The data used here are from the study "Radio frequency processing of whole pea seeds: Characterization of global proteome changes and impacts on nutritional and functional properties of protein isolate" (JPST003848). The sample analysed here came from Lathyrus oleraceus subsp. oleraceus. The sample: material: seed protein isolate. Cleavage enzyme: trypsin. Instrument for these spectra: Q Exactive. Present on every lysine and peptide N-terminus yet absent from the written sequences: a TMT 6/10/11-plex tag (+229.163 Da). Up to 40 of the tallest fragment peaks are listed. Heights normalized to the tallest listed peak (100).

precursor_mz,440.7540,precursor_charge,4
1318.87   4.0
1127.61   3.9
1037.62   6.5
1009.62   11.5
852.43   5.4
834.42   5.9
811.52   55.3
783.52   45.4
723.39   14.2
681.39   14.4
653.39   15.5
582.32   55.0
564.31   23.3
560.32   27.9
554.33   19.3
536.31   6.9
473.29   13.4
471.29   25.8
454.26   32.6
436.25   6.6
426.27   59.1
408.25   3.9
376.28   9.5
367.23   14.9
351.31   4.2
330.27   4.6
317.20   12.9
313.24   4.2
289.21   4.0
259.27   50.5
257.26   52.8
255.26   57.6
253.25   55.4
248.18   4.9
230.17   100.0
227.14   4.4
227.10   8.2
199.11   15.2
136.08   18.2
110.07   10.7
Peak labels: 230.17 (tag ion) | 426.27 (a2) | 811.52 (b3) | 783.52 (a3) | 454.26 (b2) | 560.32 (y3) | 136.08 (imm(Y)) | 723.39 (y4) | 473.29 (y2) | 317.20 (b1) | 1009.62 (a5) | 110.07 (imm(H)) | 376.28 (y1) | 436.25 (y7(3+)) | 1037.62 (b5) | 834.42 (y5-H2O) | 852.43 (y5) | 289.21 (a1)
Candidate peptides:
* SHKPEYSN[-17.0265]K, 75%
Neutral mass: 1758.987 Da